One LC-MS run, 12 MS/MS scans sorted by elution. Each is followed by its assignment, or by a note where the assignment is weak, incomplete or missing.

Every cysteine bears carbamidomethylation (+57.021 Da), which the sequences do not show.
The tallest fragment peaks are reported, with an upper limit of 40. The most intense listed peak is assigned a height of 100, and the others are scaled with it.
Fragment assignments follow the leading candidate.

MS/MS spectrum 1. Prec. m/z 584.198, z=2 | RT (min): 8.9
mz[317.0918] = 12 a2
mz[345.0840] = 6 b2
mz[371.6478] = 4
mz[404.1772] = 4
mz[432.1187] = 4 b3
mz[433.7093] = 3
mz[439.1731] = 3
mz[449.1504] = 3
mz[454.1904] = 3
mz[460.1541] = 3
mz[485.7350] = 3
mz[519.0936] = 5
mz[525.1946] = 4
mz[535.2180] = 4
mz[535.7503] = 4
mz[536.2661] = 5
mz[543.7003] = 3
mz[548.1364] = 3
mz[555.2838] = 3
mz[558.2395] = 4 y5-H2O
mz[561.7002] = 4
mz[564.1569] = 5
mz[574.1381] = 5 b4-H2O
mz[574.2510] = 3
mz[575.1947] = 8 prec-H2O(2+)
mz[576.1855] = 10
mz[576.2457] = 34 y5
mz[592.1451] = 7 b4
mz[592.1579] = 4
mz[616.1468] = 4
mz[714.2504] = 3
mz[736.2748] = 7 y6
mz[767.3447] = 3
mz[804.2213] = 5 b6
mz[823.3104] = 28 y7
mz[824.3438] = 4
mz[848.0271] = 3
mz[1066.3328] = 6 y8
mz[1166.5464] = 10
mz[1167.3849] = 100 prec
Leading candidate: TY[Phospho]SCPDCGK (prob. 99%)
PTMs: phosphorylation on Y2
Bonds covered: 5 of 8
Order not shown by the fragments: P5-D6, C7-K9

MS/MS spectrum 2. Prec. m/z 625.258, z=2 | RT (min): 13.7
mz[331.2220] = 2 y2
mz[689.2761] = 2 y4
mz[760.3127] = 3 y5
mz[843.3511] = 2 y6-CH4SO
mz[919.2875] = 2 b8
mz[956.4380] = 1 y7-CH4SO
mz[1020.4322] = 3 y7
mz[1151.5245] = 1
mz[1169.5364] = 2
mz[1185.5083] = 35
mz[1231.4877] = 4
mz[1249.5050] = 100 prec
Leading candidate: GGDLM[Oxidation]AY[Phospho]DRR (prob. 90%)
PTMs: oxidation on M5 and phosphorylation on Y7
Bonds covered: 4 of 9
Order not shown by the fragments: G1-D3, L4-M5, Y7-D8

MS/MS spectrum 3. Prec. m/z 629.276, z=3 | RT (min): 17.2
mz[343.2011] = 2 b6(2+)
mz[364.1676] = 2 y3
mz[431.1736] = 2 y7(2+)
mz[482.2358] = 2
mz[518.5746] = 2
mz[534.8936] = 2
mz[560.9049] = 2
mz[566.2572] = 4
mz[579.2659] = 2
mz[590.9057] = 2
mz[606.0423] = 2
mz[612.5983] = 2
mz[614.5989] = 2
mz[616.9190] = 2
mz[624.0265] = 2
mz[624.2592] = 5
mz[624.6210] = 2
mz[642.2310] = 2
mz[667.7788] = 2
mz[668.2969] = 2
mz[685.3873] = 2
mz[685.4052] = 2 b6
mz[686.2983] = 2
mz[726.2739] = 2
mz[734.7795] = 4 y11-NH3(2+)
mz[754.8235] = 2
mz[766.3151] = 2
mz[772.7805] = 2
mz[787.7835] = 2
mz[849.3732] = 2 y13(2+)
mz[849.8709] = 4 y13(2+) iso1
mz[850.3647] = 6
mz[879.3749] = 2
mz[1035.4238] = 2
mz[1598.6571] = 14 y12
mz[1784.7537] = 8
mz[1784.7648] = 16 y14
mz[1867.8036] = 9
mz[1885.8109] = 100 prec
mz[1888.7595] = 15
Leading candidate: TSVLQRPY[Phospho]HCEACGK (prob. 90%)
PTMs: phosphorylation on Y8
Bonds covered: 6 of 14
Order not shown by the fragments: L4-R6, P7-Y8, H9-A12, C13-K15

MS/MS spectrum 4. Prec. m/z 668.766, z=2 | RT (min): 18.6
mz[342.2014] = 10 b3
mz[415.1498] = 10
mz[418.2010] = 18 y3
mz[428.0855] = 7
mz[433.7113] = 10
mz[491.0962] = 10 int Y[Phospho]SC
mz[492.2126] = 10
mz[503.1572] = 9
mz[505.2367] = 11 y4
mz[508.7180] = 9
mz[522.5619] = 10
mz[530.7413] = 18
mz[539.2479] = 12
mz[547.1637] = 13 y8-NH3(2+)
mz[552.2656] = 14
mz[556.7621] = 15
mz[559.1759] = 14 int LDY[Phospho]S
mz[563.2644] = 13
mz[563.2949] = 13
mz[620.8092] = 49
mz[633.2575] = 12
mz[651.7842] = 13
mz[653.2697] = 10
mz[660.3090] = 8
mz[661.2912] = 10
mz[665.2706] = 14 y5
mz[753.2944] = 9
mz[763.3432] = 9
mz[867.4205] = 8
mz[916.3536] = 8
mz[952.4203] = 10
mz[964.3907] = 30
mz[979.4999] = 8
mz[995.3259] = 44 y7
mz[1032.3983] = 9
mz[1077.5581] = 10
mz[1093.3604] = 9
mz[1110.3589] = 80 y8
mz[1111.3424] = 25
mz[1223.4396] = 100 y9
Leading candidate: ILDY[Phospho]SCSQDR (prob. 95%)
PTMs: phosphorylation on Y4
Bonds covered: 6 of 9
Order not shown by the fragments: Y4-S5, Q8-R10

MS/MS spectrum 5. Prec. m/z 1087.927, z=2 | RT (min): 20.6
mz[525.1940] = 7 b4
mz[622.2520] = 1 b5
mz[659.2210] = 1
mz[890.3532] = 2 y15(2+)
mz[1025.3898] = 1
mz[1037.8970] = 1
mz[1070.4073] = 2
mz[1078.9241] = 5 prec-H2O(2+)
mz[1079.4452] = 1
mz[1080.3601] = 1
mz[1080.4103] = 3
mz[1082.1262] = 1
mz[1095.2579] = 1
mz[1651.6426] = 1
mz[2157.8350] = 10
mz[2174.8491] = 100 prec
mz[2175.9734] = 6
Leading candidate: EHEEPTTSEMAEETYS[Phospho]PK (prob. 30%); alternatively EHEEPTTS[Phospho]EMAEETYSPK (prob. 5%); alternatively EHEEPTTSEMAEETY[Phospho]SPK (prob. 5%); alternatively none of these (prob. 60%)
Same sequence; the site is what is uncertain.

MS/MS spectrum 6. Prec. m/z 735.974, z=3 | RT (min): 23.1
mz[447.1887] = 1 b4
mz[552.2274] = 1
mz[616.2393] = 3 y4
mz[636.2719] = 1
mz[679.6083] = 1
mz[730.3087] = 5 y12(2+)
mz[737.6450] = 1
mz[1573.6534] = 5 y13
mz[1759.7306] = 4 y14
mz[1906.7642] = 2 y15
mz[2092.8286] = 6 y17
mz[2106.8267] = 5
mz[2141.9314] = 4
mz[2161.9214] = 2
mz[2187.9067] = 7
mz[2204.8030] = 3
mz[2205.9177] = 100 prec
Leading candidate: LGEM[Oxidation]WNNTAADDKQPY[Phospho]EK (prob. 90%)
PTMs: oxidation on M4 and phosphorylation on Y16
Bonds covered: 6 of 17
Order not shown by the fragments: G2-E3, N7-Q14, P15-K18

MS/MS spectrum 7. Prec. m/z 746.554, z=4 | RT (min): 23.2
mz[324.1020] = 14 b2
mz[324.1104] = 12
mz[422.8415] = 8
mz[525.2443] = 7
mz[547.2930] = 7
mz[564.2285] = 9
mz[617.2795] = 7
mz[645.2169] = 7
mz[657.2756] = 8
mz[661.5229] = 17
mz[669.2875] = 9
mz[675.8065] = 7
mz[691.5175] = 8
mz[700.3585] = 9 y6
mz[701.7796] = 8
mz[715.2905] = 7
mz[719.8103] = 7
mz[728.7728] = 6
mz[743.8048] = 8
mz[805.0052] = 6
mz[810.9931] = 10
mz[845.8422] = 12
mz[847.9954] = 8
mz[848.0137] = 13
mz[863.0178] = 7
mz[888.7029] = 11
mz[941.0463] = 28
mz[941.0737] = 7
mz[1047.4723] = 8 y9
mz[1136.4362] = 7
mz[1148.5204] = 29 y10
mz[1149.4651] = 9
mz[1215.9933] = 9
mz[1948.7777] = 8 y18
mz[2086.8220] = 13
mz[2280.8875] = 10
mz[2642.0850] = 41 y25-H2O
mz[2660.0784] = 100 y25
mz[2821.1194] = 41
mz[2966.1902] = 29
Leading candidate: YCTETSGVHGDSPY[Phospho]GSGTMDTHSLESK (prob. 30%); alternatively YCTETSGVHGDS[Phospho]PYGSGTMDTHSLESK (prob. 10%); alternatively YCTETSGVHGDSPYGS[Phospho]GTMDTHSLESK (prob. 10%); alternatively none of these (prob. 50%)
Same sequence; the site is what is uncertain.

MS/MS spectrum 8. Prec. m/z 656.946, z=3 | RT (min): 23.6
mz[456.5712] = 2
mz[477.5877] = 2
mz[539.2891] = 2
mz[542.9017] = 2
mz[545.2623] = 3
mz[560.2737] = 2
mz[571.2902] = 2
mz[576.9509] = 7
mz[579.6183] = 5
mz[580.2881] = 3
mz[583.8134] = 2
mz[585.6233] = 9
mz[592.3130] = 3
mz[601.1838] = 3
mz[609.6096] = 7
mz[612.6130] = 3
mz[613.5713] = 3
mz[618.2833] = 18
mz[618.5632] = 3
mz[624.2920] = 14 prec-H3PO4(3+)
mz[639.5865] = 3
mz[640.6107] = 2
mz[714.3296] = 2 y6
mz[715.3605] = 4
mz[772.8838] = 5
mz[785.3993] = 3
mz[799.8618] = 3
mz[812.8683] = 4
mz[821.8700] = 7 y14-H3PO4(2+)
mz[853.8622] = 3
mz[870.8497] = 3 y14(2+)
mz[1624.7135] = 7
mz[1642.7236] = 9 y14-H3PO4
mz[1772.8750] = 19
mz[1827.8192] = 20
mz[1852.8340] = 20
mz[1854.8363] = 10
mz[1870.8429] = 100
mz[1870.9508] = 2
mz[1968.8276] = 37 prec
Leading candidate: DLDTS[Phospho]DRKEDVLS[Phospho]TSK (prob. 10%); alternatively DLDTSDRKEDVLS[Phospho]TS[Phospho]K (prob. 10%); alternatively DLDTS[Phospho]DRKEDVLSTS[Phospho]K (prob. 10%); alternatively DLDT[Phospho]SDRKEDVLS[Phospho]TSK (prob. 10%); alternatively none of these (prob. 60%)
Same sequence; the site is what is uncertain.

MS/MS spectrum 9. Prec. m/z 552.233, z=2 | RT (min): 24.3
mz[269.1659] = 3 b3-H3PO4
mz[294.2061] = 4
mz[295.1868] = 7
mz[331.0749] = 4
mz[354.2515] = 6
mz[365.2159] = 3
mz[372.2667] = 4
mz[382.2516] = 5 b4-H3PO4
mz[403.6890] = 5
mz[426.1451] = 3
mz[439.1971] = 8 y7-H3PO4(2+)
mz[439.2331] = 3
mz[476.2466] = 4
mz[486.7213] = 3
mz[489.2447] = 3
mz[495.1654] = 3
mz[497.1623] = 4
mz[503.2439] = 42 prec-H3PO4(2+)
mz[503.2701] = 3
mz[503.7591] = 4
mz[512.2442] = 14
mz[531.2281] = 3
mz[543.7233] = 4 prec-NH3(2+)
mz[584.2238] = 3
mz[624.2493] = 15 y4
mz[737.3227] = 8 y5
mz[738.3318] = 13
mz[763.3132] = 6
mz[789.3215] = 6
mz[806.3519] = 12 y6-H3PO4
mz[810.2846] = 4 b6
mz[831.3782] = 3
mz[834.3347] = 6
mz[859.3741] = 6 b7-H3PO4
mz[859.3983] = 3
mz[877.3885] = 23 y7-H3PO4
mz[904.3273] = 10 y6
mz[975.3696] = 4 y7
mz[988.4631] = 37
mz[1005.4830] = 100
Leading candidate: KAS[Phospho]ISY[Phospho]FK (prob. 95%)
PTMs: phosphorylation on S3 and phosphorylation on Y6
Bonds covered: 5 of 7
Order not shown by the fragments: S5-Y6, F7-K8

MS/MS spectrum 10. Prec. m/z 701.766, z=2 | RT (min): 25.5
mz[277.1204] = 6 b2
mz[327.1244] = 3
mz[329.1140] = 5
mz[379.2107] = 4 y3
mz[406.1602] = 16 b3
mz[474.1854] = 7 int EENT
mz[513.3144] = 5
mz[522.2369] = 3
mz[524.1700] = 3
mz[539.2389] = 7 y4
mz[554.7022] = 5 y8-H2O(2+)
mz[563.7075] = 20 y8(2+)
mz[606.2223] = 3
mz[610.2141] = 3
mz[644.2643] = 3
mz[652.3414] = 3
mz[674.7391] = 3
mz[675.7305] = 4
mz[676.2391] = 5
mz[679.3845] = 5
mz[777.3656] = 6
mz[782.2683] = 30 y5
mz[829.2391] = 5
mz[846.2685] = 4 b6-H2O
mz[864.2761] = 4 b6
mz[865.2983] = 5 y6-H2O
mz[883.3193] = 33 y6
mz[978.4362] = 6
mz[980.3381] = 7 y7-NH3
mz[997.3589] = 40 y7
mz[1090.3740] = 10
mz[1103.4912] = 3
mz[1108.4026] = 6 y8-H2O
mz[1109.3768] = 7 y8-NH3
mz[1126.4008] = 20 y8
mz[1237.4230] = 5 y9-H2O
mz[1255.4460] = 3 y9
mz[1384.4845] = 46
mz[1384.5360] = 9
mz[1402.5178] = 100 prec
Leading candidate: FEENTY[Phospho]CFGR (prob. 99%)
PTMs: phosphorylation on Y6
Bonds covered: 7 of 9
Order not shown by the fragments: F8-R10

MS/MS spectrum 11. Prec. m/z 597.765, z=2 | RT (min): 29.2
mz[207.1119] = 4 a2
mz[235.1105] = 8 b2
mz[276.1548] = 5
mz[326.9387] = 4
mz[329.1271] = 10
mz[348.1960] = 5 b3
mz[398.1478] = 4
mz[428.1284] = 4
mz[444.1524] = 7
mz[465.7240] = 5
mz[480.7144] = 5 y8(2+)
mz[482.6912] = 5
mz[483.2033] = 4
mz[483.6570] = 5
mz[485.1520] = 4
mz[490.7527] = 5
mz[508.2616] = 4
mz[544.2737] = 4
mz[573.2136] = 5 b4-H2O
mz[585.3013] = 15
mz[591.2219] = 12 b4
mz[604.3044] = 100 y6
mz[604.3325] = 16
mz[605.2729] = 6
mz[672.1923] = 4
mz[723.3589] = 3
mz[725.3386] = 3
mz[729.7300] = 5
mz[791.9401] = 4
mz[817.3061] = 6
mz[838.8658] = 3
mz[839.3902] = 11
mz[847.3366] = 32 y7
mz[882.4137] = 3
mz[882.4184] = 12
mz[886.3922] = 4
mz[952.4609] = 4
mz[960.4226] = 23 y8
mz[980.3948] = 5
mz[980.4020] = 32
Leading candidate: SFLY[Phospho]PGSSTR (prob. 90%)
PTMs: phosphorylation on Y4
Bonds covered: 3 of 9
Order not shown by the fragments: S1-F2, P5-R10

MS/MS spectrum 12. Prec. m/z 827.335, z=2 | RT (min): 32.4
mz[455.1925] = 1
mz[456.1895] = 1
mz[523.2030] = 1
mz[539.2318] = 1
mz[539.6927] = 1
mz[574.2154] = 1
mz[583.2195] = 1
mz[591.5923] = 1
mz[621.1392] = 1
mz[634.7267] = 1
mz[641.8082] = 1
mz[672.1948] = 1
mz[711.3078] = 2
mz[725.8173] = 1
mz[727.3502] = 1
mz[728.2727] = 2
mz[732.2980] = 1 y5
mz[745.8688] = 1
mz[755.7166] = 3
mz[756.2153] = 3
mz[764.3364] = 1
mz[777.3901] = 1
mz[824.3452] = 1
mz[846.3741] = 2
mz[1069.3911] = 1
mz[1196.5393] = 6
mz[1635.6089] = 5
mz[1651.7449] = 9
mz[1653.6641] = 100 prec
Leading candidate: Y[Phospho]EHVLEALNDY[Phospho]K (prob. 60%); alternatively none of these (prob. 40%)

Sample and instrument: Origin (species): Homo sapiens. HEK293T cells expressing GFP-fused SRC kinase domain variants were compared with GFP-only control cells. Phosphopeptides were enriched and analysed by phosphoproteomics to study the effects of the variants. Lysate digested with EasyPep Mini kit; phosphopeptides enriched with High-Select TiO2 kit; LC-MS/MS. Sample details: strain: HEK293T; material: cell lysate; extract: TiO2 phosphopeptide enrichment. Digest: trypsin.